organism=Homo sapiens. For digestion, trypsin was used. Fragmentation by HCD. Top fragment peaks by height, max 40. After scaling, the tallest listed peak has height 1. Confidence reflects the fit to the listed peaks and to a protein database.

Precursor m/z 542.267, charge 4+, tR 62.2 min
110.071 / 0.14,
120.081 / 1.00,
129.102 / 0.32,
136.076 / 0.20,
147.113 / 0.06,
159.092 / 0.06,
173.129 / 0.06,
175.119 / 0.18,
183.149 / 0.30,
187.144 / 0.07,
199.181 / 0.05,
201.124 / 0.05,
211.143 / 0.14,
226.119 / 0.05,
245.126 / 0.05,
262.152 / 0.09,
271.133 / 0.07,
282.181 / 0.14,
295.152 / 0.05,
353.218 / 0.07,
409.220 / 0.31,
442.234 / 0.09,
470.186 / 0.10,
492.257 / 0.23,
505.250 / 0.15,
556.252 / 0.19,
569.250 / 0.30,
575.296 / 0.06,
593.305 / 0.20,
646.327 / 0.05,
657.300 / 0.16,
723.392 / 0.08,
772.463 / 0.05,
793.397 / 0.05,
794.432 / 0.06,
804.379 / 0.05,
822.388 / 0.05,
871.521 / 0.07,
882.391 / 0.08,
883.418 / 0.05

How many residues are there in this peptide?
Peptide length = 20 residues.

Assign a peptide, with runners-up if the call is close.
1. GAGHM(ox)VPTDKPLAAFTM(ox)FSR (99%)

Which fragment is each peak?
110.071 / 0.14 imm(H),
120.081 / 1.00 imm(F),
129.102 / 0.32 ?,
136.076 / 0.20 ?,
147.113 / 0.06 ?,
159.092 / 0.06 ?,
173.129 / 0.06 ?,
175.119 / 0.18 y1,
183.149 / 0.30 internal-PL-CO,
187.144 / 0.07 ?,
199.181 / 0.05 ?,
201.124 / 0.05 ?,
211.143 / 0.14 internal-PL,
226.119 / 0.05 ?,
245.126 / 0.05 y2-NH3,
262.152 / 0.09 y2,
271.133 / 0.07 ?,
282.181 / 0.14 internal-PLA,
295.152 / 0.05 ?,
353.218 / 0.07 internal-PLAA,
409.220 / 0.31 y3,
442.234 / 0.09 internal-PTDK,
470.186 / 0.10 b5,
492.257 / 0.23 y4-CH4SO,
505.250 / 0.15 b6-CH4SO,
556.252 / 0.19 y4,
569.250 / 0.30 b6,
575.296 / 0.06 ?,
593.305 / 0.20 y5-CH4SO,
646.327 / 0.05 b13²⁺,
657.300 / 0.16 y5,
723.392 / 0.08 ?,
772.463 / 0.05 ?,
793.397 / 0.05 ?,
794.432 / 0.06 ?,
804.379 / 0.05 y6,
822.388 / 0.05 ?,
871.521 / 0.07 ?,
882.391 / 0.08 b9,
883.418 / 0.05 ?

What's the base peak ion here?
Peak m/z 120.081 -> imm(F): the immonium ion of phenylalanine.